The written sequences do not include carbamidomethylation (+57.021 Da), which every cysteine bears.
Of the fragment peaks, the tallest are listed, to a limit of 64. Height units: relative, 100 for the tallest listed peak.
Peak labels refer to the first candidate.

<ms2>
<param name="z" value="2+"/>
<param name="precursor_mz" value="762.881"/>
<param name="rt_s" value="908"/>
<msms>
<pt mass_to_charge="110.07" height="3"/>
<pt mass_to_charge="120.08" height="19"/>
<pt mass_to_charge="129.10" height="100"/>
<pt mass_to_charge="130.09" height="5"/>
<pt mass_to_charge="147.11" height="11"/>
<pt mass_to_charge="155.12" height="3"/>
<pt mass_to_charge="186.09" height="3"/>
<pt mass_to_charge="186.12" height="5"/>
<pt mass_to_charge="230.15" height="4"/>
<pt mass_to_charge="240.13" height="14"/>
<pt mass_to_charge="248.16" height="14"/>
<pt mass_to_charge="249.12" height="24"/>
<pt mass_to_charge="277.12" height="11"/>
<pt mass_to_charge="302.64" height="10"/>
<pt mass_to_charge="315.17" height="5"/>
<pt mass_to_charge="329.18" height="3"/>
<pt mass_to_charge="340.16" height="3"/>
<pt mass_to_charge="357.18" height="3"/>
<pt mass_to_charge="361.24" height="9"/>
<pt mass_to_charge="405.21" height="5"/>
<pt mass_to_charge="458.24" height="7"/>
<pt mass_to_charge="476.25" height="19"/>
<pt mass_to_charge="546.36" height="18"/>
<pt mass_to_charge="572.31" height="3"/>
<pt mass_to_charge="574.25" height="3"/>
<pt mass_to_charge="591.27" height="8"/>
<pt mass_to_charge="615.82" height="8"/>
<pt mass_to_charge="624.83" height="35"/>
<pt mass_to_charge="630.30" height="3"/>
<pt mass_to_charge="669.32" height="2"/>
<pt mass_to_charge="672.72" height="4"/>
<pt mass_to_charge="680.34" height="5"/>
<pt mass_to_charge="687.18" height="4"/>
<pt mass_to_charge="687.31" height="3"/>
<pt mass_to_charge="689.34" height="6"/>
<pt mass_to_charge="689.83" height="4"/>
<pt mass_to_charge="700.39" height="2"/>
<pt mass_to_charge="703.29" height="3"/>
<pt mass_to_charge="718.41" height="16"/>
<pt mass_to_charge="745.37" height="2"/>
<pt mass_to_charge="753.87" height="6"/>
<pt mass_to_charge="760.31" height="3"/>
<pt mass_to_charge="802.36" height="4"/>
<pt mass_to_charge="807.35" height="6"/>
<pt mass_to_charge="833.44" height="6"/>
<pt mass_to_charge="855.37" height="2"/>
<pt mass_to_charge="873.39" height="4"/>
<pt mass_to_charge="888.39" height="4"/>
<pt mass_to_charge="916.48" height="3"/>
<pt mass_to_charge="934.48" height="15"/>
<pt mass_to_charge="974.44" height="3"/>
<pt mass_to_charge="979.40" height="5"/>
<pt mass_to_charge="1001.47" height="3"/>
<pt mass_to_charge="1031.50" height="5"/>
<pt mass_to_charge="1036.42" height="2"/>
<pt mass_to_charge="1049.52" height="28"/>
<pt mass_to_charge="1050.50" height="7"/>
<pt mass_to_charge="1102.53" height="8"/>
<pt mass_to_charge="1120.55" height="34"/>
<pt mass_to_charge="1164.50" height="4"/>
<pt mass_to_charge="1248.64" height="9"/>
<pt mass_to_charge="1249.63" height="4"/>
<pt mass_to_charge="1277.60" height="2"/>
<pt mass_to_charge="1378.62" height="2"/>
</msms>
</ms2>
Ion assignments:
| m/z | ion |
|---|---|
| 129.10 | y1-H2O |
| 624.83 | y12++ |
| 1120.55 | y11 |
| 1049.52 | y10 |
| 249.12 | a2 |
| 120.08 | imm F |
| 476.25 | b4 |
| 546.36 | y5 |
| 718.41 | y7 |
| 934.48 | y9 |
| 248.16 | y2 |
| 277.12 | b2 |
| 147.11 | y1 |
| 361.24 | y3 |
| 1248.64 | y12 |
| 591.27 | b5 |
| 615.82 | y12-H2O++ |
| 1102.53 | y11-H2O |
| 458.24 | b4-H2O |
| 833.44 | y8 |
| 753.87 | prec-H2O++ |
| 689.34 | y13++ |
| 807.35 | b7 |
| 130.09 | y1-NH3 |
| 979.40 | b9 |
| 680.34 | y13-H2O++ |
| 315.17 | int. KAD |
| 186.12 | int. GK |
| 405.21 | b3 |
| 1031.50 | y10-H2O |
| 1164.50 | b11 |
| 689.83 | b13++ |
| 230.15 | y2-H2O |
| 329.18 | int. EKA |
| 574.25 | b5-NH3 |
| 916.48 | y9-H2O |
| 630.30 | b12-H2O++ |
| 1036.42 | b10 |
| 1277.60 | b12 |
| 700.39 | y7-H2O |
Candidate peptides:
1) FEKADTDGDGKLTK: confident, 99%
Molecular formula: C65H105N17O25; Calculated mass: 1523.7468 Da; Cleavages seen: 12 of 13; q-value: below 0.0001; Order not fixed by the main ion series: G8-D9

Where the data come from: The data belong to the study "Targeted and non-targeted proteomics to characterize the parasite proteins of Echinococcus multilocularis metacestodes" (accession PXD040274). Taxon: Echinococcus multilocularis. Vesicle tissue lysed in 8 M urea, reduced, alkylated, short SDS-PAGE, lane cut into five slices, in-gel trypsin digestion; nanoLC C18 40-min gradient on Q Exactive, data-dependent top-10 label-free acquisition. Conditions of this sample: material: metacestode vesicle tissue; method: nanoLC C18, Q Exactive, data-dependent label-free. Digested with trypsin. Spectra were acquired by HCD fragmentation.